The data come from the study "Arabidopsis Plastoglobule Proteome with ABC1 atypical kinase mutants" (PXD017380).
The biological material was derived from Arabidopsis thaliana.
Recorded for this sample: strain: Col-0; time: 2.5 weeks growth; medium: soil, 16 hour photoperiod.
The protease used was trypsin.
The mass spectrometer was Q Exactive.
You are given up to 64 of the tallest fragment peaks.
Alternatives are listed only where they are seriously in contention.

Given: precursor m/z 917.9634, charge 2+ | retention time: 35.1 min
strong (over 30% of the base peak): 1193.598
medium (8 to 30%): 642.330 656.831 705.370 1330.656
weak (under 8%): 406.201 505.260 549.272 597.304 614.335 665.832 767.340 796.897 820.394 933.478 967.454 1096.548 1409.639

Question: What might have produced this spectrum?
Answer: LEYVHPYLDGVYNPR
ID confidence: 0.99

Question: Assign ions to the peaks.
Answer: 406.201 b3 | 505.260 b4 | 549.272 y4 | 597.304 y10^2 | 614.335 a5 | 642.330 b5 | 656.831 y11-H2O^2 | 665.832 y11^2 | 705.370 y6 | 796.897 y13^2 | 820.394 y7 | 933.478 y8 | 1096.548 y9 | 1193.598 y10 | 1330.656 y11

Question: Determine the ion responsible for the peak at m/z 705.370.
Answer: Peak at m/z 705.370, assigned y6: the last 6 residues (GVYNPR), charge 1+.

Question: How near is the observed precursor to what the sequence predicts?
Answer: With a calculated m/z of 917.9598, the error comes to +4.0 ppm.

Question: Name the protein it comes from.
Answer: Protein TOC75-3, chloroplastic (TOC75-3, Q9STE8), residues 514 to 528; the same sequence is also encoded elsewhere (other genes: 3).